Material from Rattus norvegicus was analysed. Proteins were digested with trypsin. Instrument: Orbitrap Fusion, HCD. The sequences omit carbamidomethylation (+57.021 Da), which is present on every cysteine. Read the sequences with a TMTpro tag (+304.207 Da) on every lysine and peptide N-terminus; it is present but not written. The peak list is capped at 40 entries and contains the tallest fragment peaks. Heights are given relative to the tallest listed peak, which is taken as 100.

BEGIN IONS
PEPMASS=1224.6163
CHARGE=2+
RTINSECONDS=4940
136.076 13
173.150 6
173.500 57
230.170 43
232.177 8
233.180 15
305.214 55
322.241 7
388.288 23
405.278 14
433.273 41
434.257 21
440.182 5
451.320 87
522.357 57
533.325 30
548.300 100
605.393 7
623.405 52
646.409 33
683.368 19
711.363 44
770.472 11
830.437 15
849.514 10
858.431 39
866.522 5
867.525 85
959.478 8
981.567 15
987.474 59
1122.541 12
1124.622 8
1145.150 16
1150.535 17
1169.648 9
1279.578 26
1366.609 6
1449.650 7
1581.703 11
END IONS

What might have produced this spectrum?
#1 QDYFEYESTNPFTAK, 0.99

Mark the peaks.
{"451.320": "y1", "522.357": "y2", "623.405": "y3", "770.472": "y4", "867.525": "y5", "981.567": "y6", "1169.648": "y8", "433.273": "b1", "548.300": "b2", "711.363": "b3", "858.431": "b4", "987.474": "b5", "1150.535": "b6", "1279.578": "b7", "1366.609": "b8", "1581.703": "b10", "605.393": "y3-H2O", "849.514": "y5-H2O", "1449.650": "b9-H2O", "405.278": "a1", "683.368": "a3", "830.437": "a4", "959.478": "a5", "1122.541": "a6", "440.182": "YFE internal", "136.076": "Y immonium", "305.214": "whole tag"}

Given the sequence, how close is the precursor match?
Theoretical m/z 1224.6144; mass error +1.6 ppm.

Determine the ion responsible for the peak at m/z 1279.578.
m/z: 1279.578 | Ion: b7 | Description: the first 7 residues (QDYFEYE), charge 1+

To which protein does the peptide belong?
Rab11 family-interacting protein 2 (Rab11fip2, A0A8I6A8W0), residues 397 to 411 (shared; other genes: 1).